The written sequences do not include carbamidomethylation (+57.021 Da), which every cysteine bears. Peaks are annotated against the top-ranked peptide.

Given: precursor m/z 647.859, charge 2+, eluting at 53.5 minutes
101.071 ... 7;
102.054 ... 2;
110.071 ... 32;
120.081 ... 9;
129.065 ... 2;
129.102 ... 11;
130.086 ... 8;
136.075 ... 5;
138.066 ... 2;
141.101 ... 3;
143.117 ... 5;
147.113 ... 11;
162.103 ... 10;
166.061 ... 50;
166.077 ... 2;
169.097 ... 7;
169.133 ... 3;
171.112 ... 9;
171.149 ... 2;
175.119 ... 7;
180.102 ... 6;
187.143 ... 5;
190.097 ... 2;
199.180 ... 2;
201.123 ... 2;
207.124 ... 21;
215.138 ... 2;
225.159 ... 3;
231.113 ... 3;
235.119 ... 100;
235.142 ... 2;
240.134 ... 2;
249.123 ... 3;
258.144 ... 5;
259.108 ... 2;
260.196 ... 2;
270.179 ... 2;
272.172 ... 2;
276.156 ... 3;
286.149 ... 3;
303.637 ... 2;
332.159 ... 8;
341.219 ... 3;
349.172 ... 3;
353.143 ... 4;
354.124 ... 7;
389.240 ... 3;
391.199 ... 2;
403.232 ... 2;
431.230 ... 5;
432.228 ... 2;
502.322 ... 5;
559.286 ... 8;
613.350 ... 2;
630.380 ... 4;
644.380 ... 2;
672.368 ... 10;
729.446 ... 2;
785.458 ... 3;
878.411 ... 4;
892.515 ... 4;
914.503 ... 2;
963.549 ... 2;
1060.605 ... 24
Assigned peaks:
147.113,y1
276.156,y2
389.240,y3
502.322,y4
630.380,y5
729.446,y6
892.515,y7
963.549,y8
1060.605,y9
235.119,b2
129.102,y1-H2O
130.086,y1-NH3
258.144,y2-H2O
613.350,y5-NH3
207.124,a2
141.101,internal-PA-CO
169.097,internal-PA
332.159,internal-PAY
341.219,internal-VQL
391.199,internal-YVQ
431.230,internal-PAYV
559.286,internal-PAYVQ
672.368,internal-PAYVQL
101.071,immonium Q
102.054,immonium E
110.071,immonium H
136.075,immonium Y
Top hit: PHPAYVQLLEK 99%
Explained intensity: 63% | From protein: DNA-directed RNA polymerase, mitochondrial (POLRMT, O00411) | Observed mass: 1293.703 Da

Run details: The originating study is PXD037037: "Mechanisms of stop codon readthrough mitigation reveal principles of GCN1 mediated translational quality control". Species listed for the study: Caenorhabditis elegans and Homo sapiens. Proteins were digested with trypsin. Fragmentation: HCD; instrument: Q Exactive HF.